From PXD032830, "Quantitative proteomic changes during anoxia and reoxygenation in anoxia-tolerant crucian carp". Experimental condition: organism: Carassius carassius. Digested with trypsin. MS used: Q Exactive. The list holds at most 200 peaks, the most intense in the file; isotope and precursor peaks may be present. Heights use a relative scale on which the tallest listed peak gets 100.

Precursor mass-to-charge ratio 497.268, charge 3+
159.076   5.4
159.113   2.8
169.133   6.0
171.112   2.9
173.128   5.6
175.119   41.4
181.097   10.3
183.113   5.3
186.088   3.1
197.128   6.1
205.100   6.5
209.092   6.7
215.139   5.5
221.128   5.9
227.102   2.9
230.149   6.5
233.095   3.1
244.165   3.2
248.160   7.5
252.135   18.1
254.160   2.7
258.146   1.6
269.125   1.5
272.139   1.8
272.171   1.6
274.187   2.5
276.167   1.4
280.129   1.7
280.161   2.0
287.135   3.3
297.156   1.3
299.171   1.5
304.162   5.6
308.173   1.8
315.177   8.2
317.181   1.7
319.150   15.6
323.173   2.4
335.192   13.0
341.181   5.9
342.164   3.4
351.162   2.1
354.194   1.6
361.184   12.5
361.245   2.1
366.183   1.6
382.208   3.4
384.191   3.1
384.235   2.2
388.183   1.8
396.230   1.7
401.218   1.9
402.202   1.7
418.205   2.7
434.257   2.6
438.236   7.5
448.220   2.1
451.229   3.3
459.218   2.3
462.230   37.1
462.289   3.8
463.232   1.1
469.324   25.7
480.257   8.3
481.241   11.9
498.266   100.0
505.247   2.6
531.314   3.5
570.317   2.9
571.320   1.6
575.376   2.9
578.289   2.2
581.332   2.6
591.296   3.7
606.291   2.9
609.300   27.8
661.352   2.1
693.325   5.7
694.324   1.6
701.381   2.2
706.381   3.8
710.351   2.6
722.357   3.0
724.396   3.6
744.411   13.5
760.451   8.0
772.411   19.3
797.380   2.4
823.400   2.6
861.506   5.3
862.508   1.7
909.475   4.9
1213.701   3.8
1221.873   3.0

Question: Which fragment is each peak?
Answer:
772.411: b8
252.135: a3
744.411: a8
335.192: y3
181.097: a2
248.160: y2
209.092: b2
230.149: y2-18
909.475: b9
706.381: int(PRPAHF)
570.317: y10^2+
581.332: y5
434.257: y4
323.173: a4
701.381: b7
448.220: b5
351.162: b4
317.181: y3-18
280.129: b3

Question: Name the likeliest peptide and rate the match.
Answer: (-17.03)-QPAAPRPAHFVSTK - very strong

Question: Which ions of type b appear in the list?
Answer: b2, b3, b4, b5, b7, b8 and b9.

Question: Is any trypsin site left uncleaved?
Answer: None were missed.

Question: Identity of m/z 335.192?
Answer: What appears at m/z 335.192 is y3, namely the last 3 residues (STK), charge 1+.